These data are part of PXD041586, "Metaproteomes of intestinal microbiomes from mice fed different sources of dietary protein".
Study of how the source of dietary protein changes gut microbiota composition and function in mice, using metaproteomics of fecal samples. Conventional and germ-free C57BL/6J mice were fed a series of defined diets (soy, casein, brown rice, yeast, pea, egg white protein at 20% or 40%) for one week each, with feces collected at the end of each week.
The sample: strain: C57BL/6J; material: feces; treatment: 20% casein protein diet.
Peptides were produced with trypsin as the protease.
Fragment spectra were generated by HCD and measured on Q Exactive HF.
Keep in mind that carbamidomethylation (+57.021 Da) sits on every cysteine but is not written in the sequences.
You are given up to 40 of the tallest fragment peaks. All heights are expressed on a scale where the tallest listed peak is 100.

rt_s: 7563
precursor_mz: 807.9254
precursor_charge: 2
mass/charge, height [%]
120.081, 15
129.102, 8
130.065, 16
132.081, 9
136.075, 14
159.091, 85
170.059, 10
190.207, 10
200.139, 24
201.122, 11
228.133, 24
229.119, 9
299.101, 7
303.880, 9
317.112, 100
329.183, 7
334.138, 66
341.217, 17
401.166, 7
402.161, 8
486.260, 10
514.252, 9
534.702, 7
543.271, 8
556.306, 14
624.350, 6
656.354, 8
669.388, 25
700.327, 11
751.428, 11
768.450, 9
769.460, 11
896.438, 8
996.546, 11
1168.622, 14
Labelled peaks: 334.138 = y2, 228.133 = b2, 341.217 = b3, 556.306 = b5, 669.388 = b6, 768.450 = b7, 1168.622 = b11, 751.428 = b7-NH3, 200.139 = a2, 201.122 = int. LS, 229.119 = int. DI, 329.183 = int. LSQ, 401.166 = int. DIDG, 159.091 = Imm-W
Best hit: NILSQIVDIDGIWE, probability 99%
Molecular formula: C73H115N17O24
Monoisotopic mass: 1613.8301 Da
Precursor mass error: +3.8 ppm
Cleavage: one end was not made by the enzyme